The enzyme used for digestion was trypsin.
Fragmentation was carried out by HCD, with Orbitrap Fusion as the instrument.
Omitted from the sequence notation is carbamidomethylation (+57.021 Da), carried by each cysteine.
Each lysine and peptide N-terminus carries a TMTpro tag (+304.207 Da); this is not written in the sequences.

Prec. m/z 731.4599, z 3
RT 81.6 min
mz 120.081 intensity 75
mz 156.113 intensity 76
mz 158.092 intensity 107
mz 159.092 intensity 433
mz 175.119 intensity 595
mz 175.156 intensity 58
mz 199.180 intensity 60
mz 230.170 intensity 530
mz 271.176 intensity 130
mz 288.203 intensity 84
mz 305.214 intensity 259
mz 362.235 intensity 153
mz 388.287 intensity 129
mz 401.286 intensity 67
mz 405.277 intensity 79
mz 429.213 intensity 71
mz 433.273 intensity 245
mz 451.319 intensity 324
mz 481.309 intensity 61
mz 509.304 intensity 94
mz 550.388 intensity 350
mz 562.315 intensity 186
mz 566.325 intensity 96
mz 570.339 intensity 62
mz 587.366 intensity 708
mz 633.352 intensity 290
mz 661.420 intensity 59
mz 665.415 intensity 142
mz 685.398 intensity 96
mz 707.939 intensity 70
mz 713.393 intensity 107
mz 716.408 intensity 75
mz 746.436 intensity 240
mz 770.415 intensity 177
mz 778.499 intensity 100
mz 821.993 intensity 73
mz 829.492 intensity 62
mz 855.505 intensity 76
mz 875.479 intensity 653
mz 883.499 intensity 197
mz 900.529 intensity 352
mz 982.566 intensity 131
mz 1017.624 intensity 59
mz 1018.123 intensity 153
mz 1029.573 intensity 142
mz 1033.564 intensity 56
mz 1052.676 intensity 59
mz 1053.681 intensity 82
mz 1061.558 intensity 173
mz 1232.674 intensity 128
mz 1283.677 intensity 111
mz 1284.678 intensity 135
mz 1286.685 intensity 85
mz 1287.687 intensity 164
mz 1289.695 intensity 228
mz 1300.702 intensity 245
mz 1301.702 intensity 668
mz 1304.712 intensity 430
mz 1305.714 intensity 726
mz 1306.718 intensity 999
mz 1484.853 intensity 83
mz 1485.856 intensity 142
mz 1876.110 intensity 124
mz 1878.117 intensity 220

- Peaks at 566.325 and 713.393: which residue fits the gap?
  A gap of 147.068 fits phenylalanine (F), residue mass 147.068.

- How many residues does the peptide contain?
  12 residues in total.

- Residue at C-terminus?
  That is lysine (K).

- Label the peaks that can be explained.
  451.319 = y1 +K, 550.388 = y2 +V, 665.415 = y3 +D, 778.499 = y4 +L, 362.235 = b1 +G, 509.304 = b2 +F, 566.325 = b3 +G, 713.393 = b4 +F, 770.415 = b5 +G, 883.499 = b6 +L, 982.566 = b7 +V, 707.939 = b8 2+ +K, 821.993 = b10 2+ +LD, 481.309 = a2, 685.398 = a4, 855.505 = a6, 120.081 = immonium F, 305.214 = cleaved tag

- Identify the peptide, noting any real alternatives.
  GFGFGLVKLDVK [very high, 99%]
Likely also present: QEALEWLLR, 2+, precursor 731.42. Ions: 175.119 = y1, 288.203 = y2, 401.286 = y3, 562.315 = b2, 587.366 = y4, 633.352 = b3, 716.408 = y5, 746.436 = b4, 829.492 = y6, 875.479 = b5, 900.529 = y7, 1029.573 = y8, 1061.558 = b6